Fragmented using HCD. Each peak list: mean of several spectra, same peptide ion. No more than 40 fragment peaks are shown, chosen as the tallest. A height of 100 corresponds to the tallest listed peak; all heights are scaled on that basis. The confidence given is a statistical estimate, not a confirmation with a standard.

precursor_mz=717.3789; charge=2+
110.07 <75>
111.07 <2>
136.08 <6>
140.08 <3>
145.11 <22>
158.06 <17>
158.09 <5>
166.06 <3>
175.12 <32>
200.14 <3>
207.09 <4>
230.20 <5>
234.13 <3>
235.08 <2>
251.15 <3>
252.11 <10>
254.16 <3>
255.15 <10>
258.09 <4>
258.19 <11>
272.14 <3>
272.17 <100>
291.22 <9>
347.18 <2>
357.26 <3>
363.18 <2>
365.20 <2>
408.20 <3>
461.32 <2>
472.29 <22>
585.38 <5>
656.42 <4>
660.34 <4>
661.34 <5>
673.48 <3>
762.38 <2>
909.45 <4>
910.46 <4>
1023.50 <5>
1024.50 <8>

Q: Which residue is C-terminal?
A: That is arginine (R).

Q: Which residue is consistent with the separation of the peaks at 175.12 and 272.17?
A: The match is proline (P): gap 97.05, residue mass 97.05.

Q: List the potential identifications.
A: (itraq4)-LVDLAYNNDPR (confident)

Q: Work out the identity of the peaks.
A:
ion	m/z
Y immonium	136.08
tag ion	145.11
y1-NH3	158.09
y1	175.12
a1	230.20
y2-H2O	254.16
y2-NH3	255.15
b1	258.19
y2	272.17
b2	357.26
b3	472.29
b4	585.38
b5	656.42

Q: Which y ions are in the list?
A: y1 and y2.

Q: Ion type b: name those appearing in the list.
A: b1, b2, b3, b4 and b5.

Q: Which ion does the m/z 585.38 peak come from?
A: The ion observed at m/z 585.38 is b4. It represents the first 4 residues (LVDL), charge 1+.